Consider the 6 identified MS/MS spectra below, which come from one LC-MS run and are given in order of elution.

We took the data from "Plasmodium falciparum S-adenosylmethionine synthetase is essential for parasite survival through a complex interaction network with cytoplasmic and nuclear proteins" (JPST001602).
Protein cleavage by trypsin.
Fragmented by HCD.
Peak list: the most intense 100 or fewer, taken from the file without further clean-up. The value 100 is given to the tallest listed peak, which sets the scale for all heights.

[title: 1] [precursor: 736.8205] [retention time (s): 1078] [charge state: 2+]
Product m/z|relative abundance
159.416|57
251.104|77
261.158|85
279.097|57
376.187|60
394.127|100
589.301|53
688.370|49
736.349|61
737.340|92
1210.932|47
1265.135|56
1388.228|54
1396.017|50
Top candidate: YDDYNNVNVN(deam)NK
P(correct): 95%
Calculated mass: 1471.6216 Da
Backbone bonds with an ion: 6 of 11
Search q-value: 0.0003
Order not fixed by the main ion series: Y1-D2, Y4-N6, N8-V9, N11-K12
Assigned peaks: 251.104 [a2+], 261.158 [y2+], 279.097 [b2+], 376.187 [y3+], 394.127 [b3+], 589.301 [y5+], 688.370 [y6+]

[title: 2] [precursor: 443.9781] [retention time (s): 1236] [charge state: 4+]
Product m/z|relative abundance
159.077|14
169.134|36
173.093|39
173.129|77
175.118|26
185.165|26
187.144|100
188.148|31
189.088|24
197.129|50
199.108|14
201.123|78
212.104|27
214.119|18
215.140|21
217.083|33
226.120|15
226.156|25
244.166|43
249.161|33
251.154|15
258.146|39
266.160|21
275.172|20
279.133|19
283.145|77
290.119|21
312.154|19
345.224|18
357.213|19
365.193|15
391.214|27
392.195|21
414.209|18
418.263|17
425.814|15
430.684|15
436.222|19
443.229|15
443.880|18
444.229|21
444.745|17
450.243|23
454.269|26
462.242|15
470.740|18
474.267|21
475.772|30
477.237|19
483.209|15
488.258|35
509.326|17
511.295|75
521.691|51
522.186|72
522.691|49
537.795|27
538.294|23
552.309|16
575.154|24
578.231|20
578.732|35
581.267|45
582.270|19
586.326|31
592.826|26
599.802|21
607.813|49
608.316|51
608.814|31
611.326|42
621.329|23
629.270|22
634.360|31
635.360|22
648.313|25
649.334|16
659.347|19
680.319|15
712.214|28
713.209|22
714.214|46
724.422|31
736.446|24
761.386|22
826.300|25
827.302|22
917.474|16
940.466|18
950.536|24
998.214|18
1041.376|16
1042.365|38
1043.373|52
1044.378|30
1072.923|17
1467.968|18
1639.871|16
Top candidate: MGTPNTPVNHLHEGIR
P(correct): 90%
Calculated mass: 1771.8788 Da
Backbone bonds with an ion: 9 of 15
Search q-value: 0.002
Order not fixed by the main ion series: M1-T3, P4-T6, N9-H10, G14-I15
Assigned peaks: 175.118 [y1+], 290.119 [b3+], 345.224 [y3+], 391.214 [y10+++], 474.267 [y4+], 483.209 [b5-H2O+], 488.258 [y8++], 537.795 [y9++], 538.294 [y9++ M+1], 586.326 [y10++], 611.326 [y5+], 724.422 [y6+]

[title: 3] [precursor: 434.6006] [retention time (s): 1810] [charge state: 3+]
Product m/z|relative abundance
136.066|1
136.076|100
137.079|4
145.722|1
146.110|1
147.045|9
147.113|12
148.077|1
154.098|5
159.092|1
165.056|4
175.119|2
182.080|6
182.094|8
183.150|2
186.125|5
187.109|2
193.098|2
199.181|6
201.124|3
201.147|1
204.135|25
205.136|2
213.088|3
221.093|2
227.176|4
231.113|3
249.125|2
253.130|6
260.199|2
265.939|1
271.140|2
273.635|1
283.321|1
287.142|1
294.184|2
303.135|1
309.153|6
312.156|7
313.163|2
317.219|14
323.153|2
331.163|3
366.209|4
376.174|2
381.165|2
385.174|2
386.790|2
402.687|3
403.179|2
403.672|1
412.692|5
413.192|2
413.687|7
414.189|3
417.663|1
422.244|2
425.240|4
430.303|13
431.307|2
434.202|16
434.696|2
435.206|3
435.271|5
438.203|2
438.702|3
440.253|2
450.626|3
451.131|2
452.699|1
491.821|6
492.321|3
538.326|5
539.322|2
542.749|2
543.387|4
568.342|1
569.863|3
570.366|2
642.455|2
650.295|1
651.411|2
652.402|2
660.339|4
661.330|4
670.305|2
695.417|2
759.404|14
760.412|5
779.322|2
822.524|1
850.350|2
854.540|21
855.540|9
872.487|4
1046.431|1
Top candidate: YGVKPDVILLGK
P(correct): 99%
Calculated mass: 1300.7755 Da
Backbone bonds with an ion: 10 of 11
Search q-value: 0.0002
Order not fixed by the main ion series: P5-D6
Assigned peaks: 136.076 [Imm-Y], 137.079 [Imm-Y M+1], 147.113 [y1+], 186.125 [y2-H2O+], 187.109 [y2-NH3+], 193.098 [a2+], 199.181 [internal IL-CO], 204.135 [y2+], 205.136 [y2+ M+1], 213.088 [internal PD], 221.093 [b2+], 227.176 [internal IL], 312.156 [internal PDV], 317.219 [y3+], 425.240 [internal PDVI], 430.303 [y4+], 431.307 [y4+ M+1], 440.253 [internal VKPD], 491.821 [y9++], 492.321 [y9++ M+1], 538.326 [internal PDVIL], 543.387 [y5+], 569.863 [y11++], 570.366 [y11++ M+1], 642.455 [y6+], 651.411 [internal PDVILL], 660.339 [b6+], 759.404 [b7+], 760.412 [b7+ M+1], 854.540 [y8+], 855.540 [y8+ M+1], 872.487 [b8+]

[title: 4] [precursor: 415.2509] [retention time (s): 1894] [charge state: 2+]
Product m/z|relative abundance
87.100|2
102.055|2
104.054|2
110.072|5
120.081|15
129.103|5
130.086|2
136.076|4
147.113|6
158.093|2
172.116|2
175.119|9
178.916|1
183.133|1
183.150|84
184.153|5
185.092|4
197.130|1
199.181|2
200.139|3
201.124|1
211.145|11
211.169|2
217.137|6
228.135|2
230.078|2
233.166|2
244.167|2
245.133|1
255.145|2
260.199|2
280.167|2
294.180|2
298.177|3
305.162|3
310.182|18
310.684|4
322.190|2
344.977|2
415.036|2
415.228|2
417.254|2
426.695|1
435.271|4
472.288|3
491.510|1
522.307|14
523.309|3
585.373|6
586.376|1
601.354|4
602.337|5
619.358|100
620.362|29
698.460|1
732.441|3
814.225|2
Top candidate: PIPSLFR
P(correct): 99%
Calculated mass: 828.4858 Da
Backbone bonds with an ion: 6 of 6
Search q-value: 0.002
Order not fixed by the main ion series: none
Assigned peaks: 120.081 [Imm-F], 158.093 [y1-NH3+], 175.119 [y1+], 183.150 [a2+], 184.153 [a2+ M+1], 185.092 [internal PS], 201.124 [internal SL], 211.145 [b2+], 280.167 [internal IPS-H2O], 298.177 [internal IPS], 305.162 [y2-NH3+], 310.182 [y5++], 310.684 [y5++ M+1], 322.190 [y2+], 435.271 [y3+], 522.307 [y4+], 523.309 [y4+ M+1], 602.337 [y5-NH3+], 619.358 [y5+], 620.362 [y5+ M+1], 732.441 [y6+]

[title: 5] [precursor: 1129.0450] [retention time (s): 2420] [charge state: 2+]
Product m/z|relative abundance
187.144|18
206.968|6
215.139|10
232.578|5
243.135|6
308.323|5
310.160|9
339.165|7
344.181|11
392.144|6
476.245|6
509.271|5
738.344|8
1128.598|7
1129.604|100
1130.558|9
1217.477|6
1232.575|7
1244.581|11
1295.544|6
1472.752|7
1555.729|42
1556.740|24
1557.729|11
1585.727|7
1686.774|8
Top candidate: TIELNMPDVYLETFDSQNK
P(correct): 90%
Calculated mass: 2256.0620 Da
Backbone bonds with an ion: 7 of 18
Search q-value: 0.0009
Order not fixed by the main ion series: T1-I2, L4-N5, P7-V9, Y10-T13, F14-D15, S16-K19
Assigned peaks: 187.144 [a2+], 215.139 [b2+], 243.135 [internal IE], 344.181 [b3+], 476.245 [y4+], 738.344 [y6+], 1244.581 [y10+], 1555.729 [y13+], 1556.740 [y13+ M+1], 1686.774 [y14+]

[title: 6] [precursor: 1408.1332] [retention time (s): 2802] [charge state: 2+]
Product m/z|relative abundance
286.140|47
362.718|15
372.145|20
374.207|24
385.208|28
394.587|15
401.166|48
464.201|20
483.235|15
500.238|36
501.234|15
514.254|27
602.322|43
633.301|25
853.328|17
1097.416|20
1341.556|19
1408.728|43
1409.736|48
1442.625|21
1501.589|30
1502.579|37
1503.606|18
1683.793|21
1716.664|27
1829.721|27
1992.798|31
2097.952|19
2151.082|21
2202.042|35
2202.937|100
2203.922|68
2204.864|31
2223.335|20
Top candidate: GDLVDIPLYLDVFEEN(deam)EEMEDDSK
P(correct): 85%
Also possible: anything else (confidence 15%)
Calculated mass: 2814.2317 Da
Backbone bonds with an ion: 11 of 23
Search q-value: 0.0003
Order not fixed by the main ion series: G1-L3, P7-L8, D11-V12, F13-E15, N16-E17, E18-E20, D21-K24
Assigned peaks: 286.140 [b3+], 374.207 [internal PLY], 385.208 [b4+], 464.201 [y4+], 500.238 [b5+], 602.322 [internal PLYLD], 853.328 [y7+], 1097.416 [y9+], 1502.579 [y12+], 1716.664 [y14+], 1829.721 [y15+], 1992.798 [y16+], 2202.937 [y18+]